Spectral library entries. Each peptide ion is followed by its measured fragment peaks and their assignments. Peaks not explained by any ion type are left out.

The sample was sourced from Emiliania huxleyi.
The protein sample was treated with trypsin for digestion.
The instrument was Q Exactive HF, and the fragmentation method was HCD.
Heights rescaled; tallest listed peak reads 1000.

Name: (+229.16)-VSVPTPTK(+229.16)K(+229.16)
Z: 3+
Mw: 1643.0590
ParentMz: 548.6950
mz: [230.171,301.244,329.239,376.276,388.276,398.261,416.271,466.321,487.345,497.329,515.340,556.367,565.371,931.635,1129.736]
intensity: [1000,119,164,326,20,49,254,145,88,40,102,22,146,56,34]
assignment: ["cleaved tag","a1","b1","y1","a2","b2-H2O","b2","y4++","a3","b3-H2O","b3","y6-H2O++","y6++","y4","y6"]
Certainty: 98%

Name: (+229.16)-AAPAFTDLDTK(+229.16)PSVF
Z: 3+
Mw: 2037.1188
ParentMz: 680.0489
mz: [120.081,166.087,230.171,265.155,266.150,273.213,284.161,301.208,344.250,372.245,441.303,449.240,469.298,512.340,540.335,556.330,574.341,641.419,659.407,687.402,903.477]
intensity: [641,101,1000,129,290,92,130,261,84,387,62,111,49,99,477,43,21,51,45,73,71]
assignment: ["F immonium","y1","cleaved tag","y2","PSV-H2O internal","a1","PSV internal","b1","a2","b2","a3","y4","b3","a4","b4","DTK(+229.16)-H2O internal","DTK(+229.16) internal","K(+229.16)PSV internal","a5","b5","b7"]
Certainty: 99%